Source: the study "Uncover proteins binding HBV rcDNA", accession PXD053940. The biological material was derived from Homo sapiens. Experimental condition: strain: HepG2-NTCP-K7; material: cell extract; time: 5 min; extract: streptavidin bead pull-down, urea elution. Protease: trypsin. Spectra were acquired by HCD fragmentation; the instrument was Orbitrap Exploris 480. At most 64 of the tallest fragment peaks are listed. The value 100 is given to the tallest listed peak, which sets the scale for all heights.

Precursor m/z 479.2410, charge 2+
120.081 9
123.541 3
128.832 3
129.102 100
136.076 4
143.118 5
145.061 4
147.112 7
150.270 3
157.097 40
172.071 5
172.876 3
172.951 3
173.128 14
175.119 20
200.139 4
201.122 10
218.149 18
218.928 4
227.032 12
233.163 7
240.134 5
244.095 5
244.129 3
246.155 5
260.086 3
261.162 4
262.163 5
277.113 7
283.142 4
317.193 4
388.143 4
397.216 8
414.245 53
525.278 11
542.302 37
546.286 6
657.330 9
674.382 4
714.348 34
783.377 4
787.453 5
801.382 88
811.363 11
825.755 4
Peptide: [Carbamyl]-LSGDQPAAR
ID confidence: high, 90%
Next best: none in contention
Modifications: carbamylation on the N-terminus; Elemental formula: C38H64N14O15; Precursor mass error: -0.1 ppm; Matched intensity: 72%; Bond coverage: 8 of 8; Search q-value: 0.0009; Protein match: Treacle protein (TCOF1, Q13428); Location: 1349-1357; Species: Homo sapiens; Precursor neutral mass: 956.467 Da
Interpreted peaks:
  175.119 y1
  246.155 y2
  317.193 y3
  414.245 y4
  542.302 y5
  657.330 y6
  714.348 y7
  801.382 y8
  157.097 b1
  244.129 b2
  397.216 y4-NH3
  525.278 y5-NH3
  283.142 b3-H2O
  129.102 a1
  145.061 internal SG
  240.134 internal PAA
  260.086 internal SGD
  388.143 internal SGDQ